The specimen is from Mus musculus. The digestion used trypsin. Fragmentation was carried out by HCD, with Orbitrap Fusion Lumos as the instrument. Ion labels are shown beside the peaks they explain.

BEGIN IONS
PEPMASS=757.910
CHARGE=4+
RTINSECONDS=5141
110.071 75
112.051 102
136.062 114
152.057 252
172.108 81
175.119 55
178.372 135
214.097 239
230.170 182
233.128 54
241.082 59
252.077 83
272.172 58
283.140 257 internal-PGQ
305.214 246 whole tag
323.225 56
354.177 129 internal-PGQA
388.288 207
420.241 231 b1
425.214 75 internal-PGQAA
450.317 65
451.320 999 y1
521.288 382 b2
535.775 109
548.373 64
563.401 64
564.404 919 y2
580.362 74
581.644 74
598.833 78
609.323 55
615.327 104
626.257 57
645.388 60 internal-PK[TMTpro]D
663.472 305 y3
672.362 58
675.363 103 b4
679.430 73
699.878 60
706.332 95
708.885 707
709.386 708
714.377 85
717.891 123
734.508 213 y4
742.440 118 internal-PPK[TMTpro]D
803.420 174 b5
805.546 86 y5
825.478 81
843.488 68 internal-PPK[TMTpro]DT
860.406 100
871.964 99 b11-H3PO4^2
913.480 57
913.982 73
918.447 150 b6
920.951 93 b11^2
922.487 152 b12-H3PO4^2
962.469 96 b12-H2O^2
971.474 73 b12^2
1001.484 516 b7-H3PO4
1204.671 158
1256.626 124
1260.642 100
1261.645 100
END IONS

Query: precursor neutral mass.
Using (m/z − 1.00728) × 4, the mass is 3027.611 Da.

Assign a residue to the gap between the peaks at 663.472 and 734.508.
Peak-to-peak difference 71.036; matches alanine (A), residue mass 71.037.

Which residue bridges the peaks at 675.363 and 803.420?
The gap equals 128.057 and corresponds to glutamine (Q), which has a residue mass of 128.059.

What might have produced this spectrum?
[TMTpro]-DTPGQDT[Phospho]PPK[TMTpro]DTPGQAAVLK[TMTpro] (95%)

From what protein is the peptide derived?
Uncharacterized protein C6orf132 homolog (Q91Z58), residues 699 to 718.

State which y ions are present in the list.
y1, y2, y3, y4 and y5.